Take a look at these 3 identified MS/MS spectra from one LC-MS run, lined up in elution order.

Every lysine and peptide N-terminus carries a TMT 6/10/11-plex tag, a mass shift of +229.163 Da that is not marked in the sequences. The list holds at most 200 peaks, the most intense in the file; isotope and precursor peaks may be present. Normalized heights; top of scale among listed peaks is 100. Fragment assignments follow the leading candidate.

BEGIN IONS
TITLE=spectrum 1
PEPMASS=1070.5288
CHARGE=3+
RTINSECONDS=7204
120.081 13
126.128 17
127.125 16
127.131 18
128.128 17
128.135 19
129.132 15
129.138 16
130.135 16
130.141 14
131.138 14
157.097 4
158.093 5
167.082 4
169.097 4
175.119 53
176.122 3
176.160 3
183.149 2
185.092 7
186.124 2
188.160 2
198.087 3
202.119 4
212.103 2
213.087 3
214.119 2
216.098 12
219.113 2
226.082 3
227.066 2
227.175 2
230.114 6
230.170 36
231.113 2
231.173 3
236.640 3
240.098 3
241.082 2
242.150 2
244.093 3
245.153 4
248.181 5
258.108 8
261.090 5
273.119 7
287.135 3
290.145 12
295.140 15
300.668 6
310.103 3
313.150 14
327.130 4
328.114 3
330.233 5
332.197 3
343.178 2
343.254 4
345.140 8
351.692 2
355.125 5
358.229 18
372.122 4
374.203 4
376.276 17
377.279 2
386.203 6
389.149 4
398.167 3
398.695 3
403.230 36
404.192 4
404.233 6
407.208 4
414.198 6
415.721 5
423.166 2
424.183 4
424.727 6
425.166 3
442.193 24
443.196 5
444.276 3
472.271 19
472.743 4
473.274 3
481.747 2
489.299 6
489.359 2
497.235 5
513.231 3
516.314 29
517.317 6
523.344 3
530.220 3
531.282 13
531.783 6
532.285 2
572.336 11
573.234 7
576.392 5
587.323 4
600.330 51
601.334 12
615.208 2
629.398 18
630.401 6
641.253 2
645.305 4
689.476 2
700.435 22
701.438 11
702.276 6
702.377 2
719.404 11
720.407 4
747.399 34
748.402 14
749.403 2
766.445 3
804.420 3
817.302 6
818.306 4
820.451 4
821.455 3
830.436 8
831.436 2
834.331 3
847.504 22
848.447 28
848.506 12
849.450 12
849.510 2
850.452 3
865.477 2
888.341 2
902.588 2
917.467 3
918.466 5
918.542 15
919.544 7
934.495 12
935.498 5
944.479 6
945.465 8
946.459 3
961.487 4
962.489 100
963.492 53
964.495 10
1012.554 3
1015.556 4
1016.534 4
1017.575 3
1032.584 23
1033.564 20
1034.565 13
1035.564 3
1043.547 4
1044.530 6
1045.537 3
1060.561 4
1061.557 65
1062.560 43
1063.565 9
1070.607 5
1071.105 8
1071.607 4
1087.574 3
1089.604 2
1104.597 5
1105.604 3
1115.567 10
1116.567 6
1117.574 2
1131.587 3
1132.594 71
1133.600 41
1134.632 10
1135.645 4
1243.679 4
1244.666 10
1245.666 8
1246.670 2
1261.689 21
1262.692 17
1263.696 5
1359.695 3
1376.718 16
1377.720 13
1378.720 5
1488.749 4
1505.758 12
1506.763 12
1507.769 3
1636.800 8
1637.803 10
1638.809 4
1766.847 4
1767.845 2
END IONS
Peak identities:
175.119 → y1+
290.145 → y2+
403.230 → y3+
202.119 → y3++
516.314 → y4+
629.398 → y5+
700.435 → y6+
847.504 → y7+
918.542 → y8+
1032.584 → y9+
1261.689 → y11+
1376.718 → y12+
1505.758 → y13+
1636.800 → y14+
358.229 → b1+
472.271 → b2+
600.330 → b3+
747.399 → b4+
848.447 → b5+
962.489 → b6+
1061.557 → b7+
1132.594 → b8+
158.093 → y1-NH3+
273.119 → y2-NH3+
386.203 → y3-NH3+
1015.556 → y9-NH3+
1243.679 → y11-H2O+
1244.666 → y11-NH3+
1359.695 → y12-NH3+
830.436 → b5-H2O+
944.479 → b6-H2O+
945.465 → b6-NH3+
1043.547 → b7-H2O+
1044.530 → b7-NH3+
1115.567 → b8-NH3+
330.233 → a1+
444.276 → a2+
572.336 → a3+
719.404 → a4+
820.451 → a5+
934.495 → a6+
1033.564 → a7+
1104.597 → a8+
157.097 → internal-PS-CO
167.082 → internal-PS-H2O
169.097 → internal-AP
185.092 → internal-PS
186.124 → internal-NV-CO
198.087 → internal-TN-H2O
212.103 → internal-QT-H2O
214.119 → internal-NV
216.098 → internal-TN
219.113 → internal-AF
227.175 → internal-LI
230.114 → internal-QT
240.098 → internal-QE-H2O
244.093 → internal-DQ
258.108 → internal-QE
261.090 → internal-EM
287.135 → internal-TNA
295.140 → internal-PSQ-H2O
313.150 → internal-PSQ
327.130 → internal-SQE-H2O
332.197 → internal-FAL
345.140 → internal-SQE
389.149 → internal-QEM
404.192 → internal-NAFA
442.193 → internal-PSQE
573.234 → internal-PSQEM
702.276 → internal-PSQEME
120.081 → Imm-F
230.170 → cleaved tag
126.128 → reporter
127.125 → reporter
127.131 → reporter
128.128 → reporter
128.135 → reporter
129.132 → reporter
129.138 → reporter
130.135 → reporter
130.141 → reporter
131.138 → reporter
176.122 → y1+ iso1
231.173 → cleaved tag iso1
404.233 → y3+ iso1
443.196 → internal-PSQE iso1
473.274 → b2+ iso1
517.317 → y4+ iso1
601.334 → b3+ iso1
630.401 → y5+ iso1
701.438 → y6+ iso1
720.407 → a4+ iso1
748.402 → b4+ iso1
749.403 → b4+ iso2
821.455 → a5+ iso1
831.436 → b5-H2O+ iso1
848.506 → y7+ iso1
849.450 → b5+ iso1
849.510 → y7+ iso2
850.452 → b5+ iso2
919.544 → y8+ iso1
935.498 → a6+ iso1
963.492 → b6+ iso1
964.495 → b6+ iso2
1034.565 → a7+ iso1
1035.564 → a7+ iso2
1045.537 → b7-NH3+ iso1
1062.560 → b7+ iso1
1063.565 → b7+ iso2
1105.604 → a8+ iso1
1116.567 → b8-NH3+ iso1
1117.574 → b8-NH3+ iso2
1133.600 → b8+ iso1
1245.666 → y11-NH3+ iso1
1246.670 → y11-NH3+ iso2
1262.692 → y11+ iso1
1263.696 → y11+ iso2
1377.720 → y12+ iso1
1378.720 → y12+ iso2
1506.763 → y13+ iso1
1507.769 → y13+ iso2
1637.803 → y14+ iso1
1638.809 → y14+ iso2
Proposed peptide: QNQFTNVAPSQEMEDQTNAFALILDR
ID confidence: 99%
Other candidates: nothing close

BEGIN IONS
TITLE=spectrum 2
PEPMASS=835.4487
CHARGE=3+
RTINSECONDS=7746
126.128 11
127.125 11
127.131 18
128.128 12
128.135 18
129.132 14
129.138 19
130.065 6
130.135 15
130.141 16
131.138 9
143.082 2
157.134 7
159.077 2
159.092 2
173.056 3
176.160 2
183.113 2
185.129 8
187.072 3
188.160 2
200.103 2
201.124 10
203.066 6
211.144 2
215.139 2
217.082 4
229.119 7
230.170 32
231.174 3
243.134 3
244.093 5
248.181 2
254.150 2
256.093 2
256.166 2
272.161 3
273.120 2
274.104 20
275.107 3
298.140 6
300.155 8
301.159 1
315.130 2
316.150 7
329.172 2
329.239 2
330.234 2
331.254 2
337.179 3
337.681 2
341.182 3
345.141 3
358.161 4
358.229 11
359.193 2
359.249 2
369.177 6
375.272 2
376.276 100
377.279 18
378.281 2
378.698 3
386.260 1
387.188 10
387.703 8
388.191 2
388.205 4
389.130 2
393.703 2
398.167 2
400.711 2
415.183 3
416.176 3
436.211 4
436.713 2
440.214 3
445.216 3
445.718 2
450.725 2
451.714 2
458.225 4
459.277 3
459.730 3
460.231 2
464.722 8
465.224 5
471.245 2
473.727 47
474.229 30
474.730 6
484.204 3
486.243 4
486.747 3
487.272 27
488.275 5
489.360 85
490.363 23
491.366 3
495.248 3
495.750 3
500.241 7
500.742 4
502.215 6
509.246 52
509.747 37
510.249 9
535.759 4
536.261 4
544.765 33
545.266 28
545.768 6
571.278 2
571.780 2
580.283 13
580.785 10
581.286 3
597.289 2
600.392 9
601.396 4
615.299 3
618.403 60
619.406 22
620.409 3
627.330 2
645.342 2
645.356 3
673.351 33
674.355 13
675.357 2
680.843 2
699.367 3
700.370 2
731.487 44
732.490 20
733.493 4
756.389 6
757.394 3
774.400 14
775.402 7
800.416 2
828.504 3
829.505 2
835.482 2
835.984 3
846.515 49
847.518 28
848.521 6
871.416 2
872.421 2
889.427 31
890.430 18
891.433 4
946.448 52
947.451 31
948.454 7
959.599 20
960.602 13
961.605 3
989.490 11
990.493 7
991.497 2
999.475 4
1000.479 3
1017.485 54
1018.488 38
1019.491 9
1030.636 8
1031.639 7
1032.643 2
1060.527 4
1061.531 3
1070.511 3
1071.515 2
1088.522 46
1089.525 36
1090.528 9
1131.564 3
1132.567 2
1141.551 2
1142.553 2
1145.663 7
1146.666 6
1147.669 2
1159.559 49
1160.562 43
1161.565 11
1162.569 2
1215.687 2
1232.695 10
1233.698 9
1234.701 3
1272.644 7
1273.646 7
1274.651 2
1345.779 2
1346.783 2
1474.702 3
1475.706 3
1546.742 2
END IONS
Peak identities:
376.276 → y1+
489.360 → y2+
618.403 → y3+
731.487 → y4+
846.515 → y5+
959.599 → y6+
1030.636 → y7+
1145.663 → y8+
1232.695 → y9+
1345.779 → y10+
358.229 → b1+
487.272 → b2+
673.351 → b3+
774.400 → b4+
889.427 → b5+
946.448 → b6+
1017.485 → b7+
1088.522 → b8+
1159.559 → b9+
1272.644 → b10+
1474.702 → b12+
359.249 → y1-NH3+
600.392 → y3-H2O+
828.504 → y5-H2O+
756.389 → b4-H2O+
871.416 → b5-H2O+
999.475 → b7-H2O+
1070.511 → b8-H2O+
1141.551 → b9-H2O+
330.234 → a1+
459.277 → a2+
645.356 → a3+
989.490 → a7+
1060.527 → a8+
1131.564 → a9+
143.082 → internal-AA
157.134 → internal-AL-CO
159.077 → internal-DA-CO
173.056 → internal-DG
183.113 → internal-LS-H2O
185.129 → internal-AL
187.072 → internal-DA
200.103 → internal-GAA
201.124 → internal-LS
203.066 → internal-SD
215.139 → internal-LE-CO
217.082 → internal-TD
229.119 → internal-LD
243.134 → internal-LE
244.093 → internal-DGA
254.150 → internal-ALS-H2O
256.093 → internal-TDG-H2O
256.166 → internal-AAL
272.161 → internal-ALS
274.104 → internal-TDG
298.140 → internal-LSD-H2O
300.155 → internal-DAL
315.130 → internal-DGAA
316.150 → internal-LSD
345.141 → internal-TDGA
358.161 → internal-DLE
387.188 → internal-ALSD
415.183 → internal-DALD
471.245 → internal-LDLE
159.092 → Imm-W
230.170 → cleaved tag
126.128 → reporter
127.125 → reporter
127.131 → reporter
128.128 → reporter
128.135 → reporter
129.132 → reporter
129.138 → reporter
130.135 → reporter
130.141 → reporter
131.138 → reporter
231.174 → cleaved tag iso1
275.107 → internal-TDG iso1
301.159 → internal-DAL iso1
377.279 → y1+ iso1
378.281 → y1+ iso2
388.191 → internal-ALSD iso1
488.275 → b2+ iso1
490.363 → y2+ iso1
491.366 → y2+ iso2
601.396 → y3-H2O+ iso1
619.406 → y3+ iso1
620.409 → y3+ iso2
674.355 → b3+ iso1
675.357 → b3+ iso2
732.490 → y4+ iso1
733.493 → y4+ iso2
757.394 → b4-H2O+ iso1
775.402 → b4+ iso1
829.505 → y5-H2O+ iso1
847.518 → y5+ iso1
848.521 → y5+ iso2
872.421 → b5-H2O+ iso1
890.430 → b5+ iso1
891.433 → b5+ iso2
947.451 → b6+ iso1
948.454 → b6+ iso2
960.602 → y6+ iso1
961.605 → y6+ iso2
990.493 → a7+ iso1
991.497 → a7+ iso2
1000.479 → b7-H2O+ iso1
1018.488 → b7+ iso1
1019.491 → b7+ iso2
1031.639 → y7+ iso1
1032.643 → y7+ iso2
1061.531 → a8+ iso1
1071.515 → b8-H2O+ iso1
1089.525 → b8+ iso1
1090.528 → b8+ iso2
1132.567 → a9+ iso1
1142.553 → b9-H2O+ iso1
1146.666 → y8+ iso1
1147.669 → y8+ iso2
1160.562 → b9+ iso1
1161.565 → b9+ iso2
1162.569 → b9+ iso3
1233.698 → y9+ iso1
1234.701 → y9+ iso2
1273.646 → b10+ iso1
1274.651 → b10+ iso2
1346.783 → y10+ iso1
1475.706 → b12+ iso1
Proposed peptide: QEWTDGAAALSDALDLEIK
ID confidence: 99%
Other candidates: nothing close

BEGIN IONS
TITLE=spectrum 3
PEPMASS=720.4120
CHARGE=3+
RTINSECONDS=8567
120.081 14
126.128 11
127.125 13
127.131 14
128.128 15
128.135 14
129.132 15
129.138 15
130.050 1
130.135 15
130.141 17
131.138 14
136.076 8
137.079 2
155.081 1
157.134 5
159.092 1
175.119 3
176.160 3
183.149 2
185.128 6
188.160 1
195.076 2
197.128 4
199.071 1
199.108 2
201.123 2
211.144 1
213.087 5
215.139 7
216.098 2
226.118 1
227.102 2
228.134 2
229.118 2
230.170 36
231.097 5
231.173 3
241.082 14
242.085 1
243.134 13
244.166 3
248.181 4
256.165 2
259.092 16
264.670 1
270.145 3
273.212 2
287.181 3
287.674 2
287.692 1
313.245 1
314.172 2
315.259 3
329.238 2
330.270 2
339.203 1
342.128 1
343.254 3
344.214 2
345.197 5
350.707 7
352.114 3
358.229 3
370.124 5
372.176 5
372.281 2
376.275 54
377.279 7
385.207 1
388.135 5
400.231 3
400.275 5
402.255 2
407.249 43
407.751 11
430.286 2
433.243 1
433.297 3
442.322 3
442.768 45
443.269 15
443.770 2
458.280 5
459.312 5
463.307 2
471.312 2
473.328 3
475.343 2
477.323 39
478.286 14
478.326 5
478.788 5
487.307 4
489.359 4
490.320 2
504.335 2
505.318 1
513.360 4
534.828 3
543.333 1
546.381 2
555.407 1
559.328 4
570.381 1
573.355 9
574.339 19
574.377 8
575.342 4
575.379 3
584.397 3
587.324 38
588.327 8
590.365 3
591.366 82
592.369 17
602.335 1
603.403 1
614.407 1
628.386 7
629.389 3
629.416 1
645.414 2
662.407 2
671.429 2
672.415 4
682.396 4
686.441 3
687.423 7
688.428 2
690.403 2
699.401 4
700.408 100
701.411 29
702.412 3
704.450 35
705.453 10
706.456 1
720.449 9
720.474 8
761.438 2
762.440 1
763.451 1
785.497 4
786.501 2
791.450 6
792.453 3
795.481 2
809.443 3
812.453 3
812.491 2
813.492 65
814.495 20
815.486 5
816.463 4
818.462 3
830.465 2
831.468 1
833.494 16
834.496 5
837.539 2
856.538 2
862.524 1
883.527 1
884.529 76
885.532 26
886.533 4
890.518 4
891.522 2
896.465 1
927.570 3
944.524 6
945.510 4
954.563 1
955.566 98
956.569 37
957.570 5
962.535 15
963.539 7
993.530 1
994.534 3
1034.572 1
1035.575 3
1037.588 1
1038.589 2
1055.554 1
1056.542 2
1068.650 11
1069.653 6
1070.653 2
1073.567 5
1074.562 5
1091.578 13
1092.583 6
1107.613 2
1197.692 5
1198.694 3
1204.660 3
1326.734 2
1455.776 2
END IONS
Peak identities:
376.275 → y1+
477.323 → y2+
591.366 → y3+
704.450 → y4+
833.494 → y5+
962.535 → y6+
1091.578 → y7+
1204.660 → y8+
345.197 → b1+
458.280 → b2+
587.324 → b3+
700.408 → b4+
813.492 → b5+
884.529 → b6+
955.566 → b7+
1068.650 → b8+
1197.692 → b9+
1326.734 → b10+
1455.776 → b11+
459.312 → y2-H2O+
573.355 → y3-H2O+
574.339 → y3-NH3+
287.181 → y3-H2O++
287.674 → y3-NH3++
686.441 → y4-H2O+
687.423 → y4-NH3+
344.214 → y4-NH3++
815.486 → y5-H2O+
816.463 → y5-NH3+
944.524 → y6-H2O+
945.510 → y6-NH3+
1073.567 → y7-H2O+
682.396 → b4-H2O+
795.481 → b5-H2O+
430.286 → a2+
559.328 → a3+
672.415 → a4+
785.497 → a5+
856.538 → a6+
927.570 → a7+
157.134 → internal-LA-CO
185.128 → internal-LA
215.139 → internal-LE-CO
216.098 → internal-NT
228.134 → internal-IN
231.097 → internal-EE-CO
241.082 → internal-EE-H2O
243.134 → internal-LE
256.165 → internal-LAA
259.092 → internal-EE
314.172 → internal-AIE
370.124 → internal-EEE-H2O
372.176 → internal-IEE
385.207 → internal-AAIE
388.135 → internal-EEE
230.170 → cleaved tag
126.128 → reporter
127.125 → reporter
127.131 → reporter
128.128 → reporter
128.135 → reporter
129.132 → reporter
129.138 → reporter
130.135 → reporter
130.141 → reporter
131.138 → reporter
231.173 → cleaved tag iso1
242.085 → internal-EE-H2O iso1
377.279 → y1+ iso1
478.326 → y2+ iso1
575.342 → y3-NH3+ iso1
588.327 → b3+ iso1
592.369 → y3+ iso1
688.428 → y4-NH3+ iso1
701.411 → b4+ iso1
702.412 → b4+ iso2
705.453 → y4+ iso1
706.456 → y4+ iso2
786.501 → a5+ iso1
814.495 → b5+ iso1
834.496 → y5+ iso1
885.532 → b6+ iso1
886.533 → b6+ iso2
956.569 → b7+ iso1
957.570 → b7+ iso2
963.539 → y6+ iso1
1069.653 → b8+ iso1
1070.653 → b8+ iso2
1074.562 → y7-H2O+ iso1
1092.583 → y7+ iso1
1198.694 → b9+ iso1
Proposed peptide: DLELLAAIEEEINTK
ID confidence: 99%
Other candidates: nothing close

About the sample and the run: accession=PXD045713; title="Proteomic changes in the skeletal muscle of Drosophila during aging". Organism(s): Drosophila melanogaster. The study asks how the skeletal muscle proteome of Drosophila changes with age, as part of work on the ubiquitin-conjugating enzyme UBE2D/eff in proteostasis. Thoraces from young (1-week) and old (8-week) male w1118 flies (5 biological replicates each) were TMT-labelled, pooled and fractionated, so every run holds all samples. The sample: run type: fraction series; strain: w1118; material: thorax (skeletal muscle), male; mixed conditions: age 1 week and 8 weeks; fraction: 15. Proteins were proteolysed with trypsin. Mass spectrometer: Orbitrap Fusion. Fragmentation method: HCD.